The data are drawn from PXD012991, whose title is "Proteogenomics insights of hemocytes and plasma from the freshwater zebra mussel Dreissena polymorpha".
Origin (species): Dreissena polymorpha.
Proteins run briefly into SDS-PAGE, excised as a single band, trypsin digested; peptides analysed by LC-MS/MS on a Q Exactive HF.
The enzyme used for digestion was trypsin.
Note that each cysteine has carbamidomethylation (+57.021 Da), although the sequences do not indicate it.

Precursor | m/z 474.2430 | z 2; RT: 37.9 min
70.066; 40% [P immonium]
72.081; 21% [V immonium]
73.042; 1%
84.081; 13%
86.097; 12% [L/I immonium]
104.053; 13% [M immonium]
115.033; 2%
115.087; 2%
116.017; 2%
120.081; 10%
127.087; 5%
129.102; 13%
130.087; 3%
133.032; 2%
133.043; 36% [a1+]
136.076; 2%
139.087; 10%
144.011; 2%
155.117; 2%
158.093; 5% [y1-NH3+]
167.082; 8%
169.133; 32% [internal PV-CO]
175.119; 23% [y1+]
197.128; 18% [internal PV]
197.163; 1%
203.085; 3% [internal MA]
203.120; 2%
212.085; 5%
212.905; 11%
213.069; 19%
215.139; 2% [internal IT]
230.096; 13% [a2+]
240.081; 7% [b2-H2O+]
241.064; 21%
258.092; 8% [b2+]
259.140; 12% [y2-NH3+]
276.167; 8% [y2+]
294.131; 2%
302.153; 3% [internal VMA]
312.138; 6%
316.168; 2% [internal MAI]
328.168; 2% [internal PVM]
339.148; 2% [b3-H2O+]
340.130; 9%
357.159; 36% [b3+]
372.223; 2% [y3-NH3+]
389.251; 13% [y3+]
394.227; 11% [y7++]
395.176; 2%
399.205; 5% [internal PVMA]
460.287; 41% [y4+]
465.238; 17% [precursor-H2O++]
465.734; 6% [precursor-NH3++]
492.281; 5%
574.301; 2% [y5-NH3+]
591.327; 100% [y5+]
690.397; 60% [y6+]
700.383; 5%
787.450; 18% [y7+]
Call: CPVMAITR - confident, 99%
Modifications: only the fixed ones
Elemental formula: C39H70N12O11S2
Monoisotopic mass: 946.4728 Da
Explained intensity: 78%
Protein's organism: Dreissena polymorpha